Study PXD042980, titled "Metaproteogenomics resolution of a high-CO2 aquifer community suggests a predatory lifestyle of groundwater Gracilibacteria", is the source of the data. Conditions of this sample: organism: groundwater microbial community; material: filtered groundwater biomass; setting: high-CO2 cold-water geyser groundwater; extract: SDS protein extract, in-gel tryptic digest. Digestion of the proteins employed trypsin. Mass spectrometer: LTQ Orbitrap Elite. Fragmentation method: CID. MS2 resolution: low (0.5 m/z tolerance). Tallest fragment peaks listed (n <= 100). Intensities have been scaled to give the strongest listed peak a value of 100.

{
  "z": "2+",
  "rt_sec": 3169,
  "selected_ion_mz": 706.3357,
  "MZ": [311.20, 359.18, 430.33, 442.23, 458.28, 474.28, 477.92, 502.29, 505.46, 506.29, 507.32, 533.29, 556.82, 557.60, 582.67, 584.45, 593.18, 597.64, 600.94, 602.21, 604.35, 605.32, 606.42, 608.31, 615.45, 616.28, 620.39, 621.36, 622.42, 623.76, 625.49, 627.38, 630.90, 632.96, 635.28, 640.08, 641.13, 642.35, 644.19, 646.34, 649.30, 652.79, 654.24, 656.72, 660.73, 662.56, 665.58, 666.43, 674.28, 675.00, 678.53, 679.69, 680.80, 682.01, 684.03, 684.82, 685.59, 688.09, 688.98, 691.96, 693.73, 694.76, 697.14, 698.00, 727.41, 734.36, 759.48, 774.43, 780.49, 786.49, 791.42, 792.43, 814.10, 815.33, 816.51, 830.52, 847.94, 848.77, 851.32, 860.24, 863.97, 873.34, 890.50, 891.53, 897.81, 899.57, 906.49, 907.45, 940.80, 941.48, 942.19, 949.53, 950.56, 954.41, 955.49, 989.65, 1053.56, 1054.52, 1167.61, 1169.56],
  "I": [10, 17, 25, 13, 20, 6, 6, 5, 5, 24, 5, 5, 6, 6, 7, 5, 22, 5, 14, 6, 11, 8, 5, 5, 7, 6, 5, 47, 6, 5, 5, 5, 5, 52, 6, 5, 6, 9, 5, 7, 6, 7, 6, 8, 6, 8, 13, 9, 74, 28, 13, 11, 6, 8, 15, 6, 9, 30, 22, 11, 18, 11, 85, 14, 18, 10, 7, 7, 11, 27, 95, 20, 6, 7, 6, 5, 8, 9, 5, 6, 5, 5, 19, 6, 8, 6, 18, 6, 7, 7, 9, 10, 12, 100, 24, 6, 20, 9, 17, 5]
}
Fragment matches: 506.29 -> y4, 734.36 -> y6, 791.42 -> y7, 954.41 -> y8, 1167.61 -> y10, 632.96 -> y11^2, 458.28 -> b4, 906.49 -> b8, 604.35 -> b5-NH3, 430.33 -> a4, 359.18 -> b3 or y3, 621.36 -> y5 or b5, 1053.56 -> y9 or b9, 697.14 -> p-H2O^2, 507.32 -> y4+i, 792.43 -> y7+i, 907.45 -> b8+i, 955.49 -> y8+i
Suggested sequence: FPNVYGIDM[+15.9949]PSR
Estimated confidence: near certain
Molecular formula: C63H94N16O19S | Error: -2.4 ppm | Bonds covered: 6 of 11 | Order taken from the database: N3-V4, I7-D8, M9-R12